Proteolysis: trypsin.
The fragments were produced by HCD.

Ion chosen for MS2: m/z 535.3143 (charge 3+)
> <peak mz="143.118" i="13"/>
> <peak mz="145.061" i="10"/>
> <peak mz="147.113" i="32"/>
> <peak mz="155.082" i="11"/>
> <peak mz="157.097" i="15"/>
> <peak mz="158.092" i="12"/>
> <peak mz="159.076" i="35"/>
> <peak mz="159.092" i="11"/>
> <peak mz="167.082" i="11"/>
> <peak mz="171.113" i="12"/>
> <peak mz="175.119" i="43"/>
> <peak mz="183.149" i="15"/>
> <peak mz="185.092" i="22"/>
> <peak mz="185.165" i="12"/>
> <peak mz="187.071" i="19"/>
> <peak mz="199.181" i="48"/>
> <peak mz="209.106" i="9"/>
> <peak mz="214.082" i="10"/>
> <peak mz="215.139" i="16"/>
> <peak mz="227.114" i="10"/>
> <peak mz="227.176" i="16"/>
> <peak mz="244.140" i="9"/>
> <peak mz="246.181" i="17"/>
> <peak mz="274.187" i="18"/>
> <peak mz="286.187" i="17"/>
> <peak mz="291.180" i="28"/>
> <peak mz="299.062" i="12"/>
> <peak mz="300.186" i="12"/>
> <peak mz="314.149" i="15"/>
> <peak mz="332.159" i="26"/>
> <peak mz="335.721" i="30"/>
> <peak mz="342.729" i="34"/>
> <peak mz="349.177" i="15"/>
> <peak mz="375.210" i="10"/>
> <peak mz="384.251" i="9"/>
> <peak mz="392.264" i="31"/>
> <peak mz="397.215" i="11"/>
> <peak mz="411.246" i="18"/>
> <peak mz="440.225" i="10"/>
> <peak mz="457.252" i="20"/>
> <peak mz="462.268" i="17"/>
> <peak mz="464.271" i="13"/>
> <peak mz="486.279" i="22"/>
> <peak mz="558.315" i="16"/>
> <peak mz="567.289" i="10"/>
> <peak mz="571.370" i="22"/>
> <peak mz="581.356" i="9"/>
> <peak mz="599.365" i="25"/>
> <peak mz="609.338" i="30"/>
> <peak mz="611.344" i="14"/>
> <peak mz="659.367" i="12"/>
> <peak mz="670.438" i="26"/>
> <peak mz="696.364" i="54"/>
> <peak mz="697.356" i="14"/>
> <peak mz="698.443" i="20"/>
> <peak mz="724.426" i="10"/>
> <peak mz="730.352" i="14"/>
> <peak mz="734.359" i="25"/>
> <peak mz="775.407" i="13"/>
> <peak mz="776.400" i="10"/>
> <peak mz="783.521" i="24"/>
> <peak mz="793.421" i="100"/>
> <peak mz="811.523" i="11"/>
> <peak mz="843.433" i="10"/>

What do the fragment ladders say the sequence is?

Precursor m/z 535.3143 at 3+ works out to 1602.921 Da neutral mass.

y series, read from the C-terminus, beginning at water plus a proton (19.018):
y1 175.119: +156.101 = R
y3 349.177: +174.058 = a gap that could be A + C, or S + S
y4 462.268: +113.091 = L/I
y5 609.338: +147.070 = F
y6 696.364: +87.026 = S
y7 793.421: +97.057 = P
Beyond the last y ion, up to the whole peptide (MH+): 810.51 = residues left unassigned

b series, N-terminal end first, starting from the mass of a proton (1.007):
b2 244.140: +243.133 = a gap that could be D + K, or R + S
b4 486.279: +242.139 = a gap that could be E + L/I, or K + N
b5 599.365: +113.086 = L/I
b6 698.443: +99.078 = V
b7 811.523: +113.080 = L/I

Reading, N- to C-terminus: <243.133><242.139>LVLPSFL<174.058>R (unresolved stretches are given as masses). Leu and Ile weigh the same, so both are written L.

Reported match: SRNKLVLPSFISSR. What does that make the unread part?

243.133 = SR (calculated 243.133)
242.139 = NK (calculated 242.138)
174.058 = SS (calculated 174.064)
Total: 1602.921 Da calculated, 1602.921 Da from the precursor.

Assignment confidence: 0.99
Assigned peaks:
793.421: y7
696.364: y6
175.119: y1
609.338: y5
291.180: b5-H2O(2+)
670.438: a6
332.159: y3-NH3
599.365: b5
783.521: a7
486.279: b4
571.370: a5
698.443: b6
462.268: y4
349.177: y3
775.407: y7-H2O
300.186: b5(2+)
158.092: y1-NH3
811.523: b7
397.215: y7(2+)
776.400: y7-NH3
227.114: b2-NH3
581.356: b5-H2O
244.140: b2